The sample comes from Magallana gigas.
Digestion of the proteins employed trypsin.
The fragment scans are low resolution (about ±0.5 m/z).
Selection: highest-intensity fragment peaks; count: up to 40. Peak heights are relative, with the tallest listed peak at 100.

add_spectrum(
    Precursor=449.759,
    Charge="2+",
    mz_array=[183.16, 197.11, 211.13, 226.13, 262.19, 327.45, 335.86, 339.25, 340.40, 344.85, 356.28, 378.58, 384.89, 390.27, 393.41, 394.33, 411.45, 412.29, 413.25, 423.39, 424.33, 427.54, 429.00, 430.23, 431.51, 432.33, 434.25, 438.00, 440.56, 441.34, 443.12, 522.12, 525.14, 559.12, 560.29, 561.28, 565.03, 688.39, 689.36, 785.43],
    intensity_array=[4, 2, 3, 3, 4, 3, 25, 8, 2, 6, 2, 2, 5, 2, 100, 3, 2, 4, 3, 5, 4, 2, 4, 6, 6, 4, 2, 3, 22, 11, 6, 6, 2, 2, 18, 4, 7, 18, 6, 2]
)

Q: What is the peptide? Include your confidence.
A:
- LPQIGQSR [0.99]

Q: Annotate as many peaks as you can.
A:
y2 262.19
y3 390.27
y5 560.29
y6 688.39
y6^2 344.85
y7 785.43
y7^2 393.41
b2 211.13
b3 339.25
y4-NH3 430.23
y6-H2O^2 335.86
b4-H2O 434.25
a2 183.16
precursor-H2O^2 440.56
y5+i 561.28
y6+i 689.36

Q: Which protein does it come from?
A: Uncharacterized protein (CGI_10028468, K1S2Y0), residues 349 to 356 (shared; other genes: 3).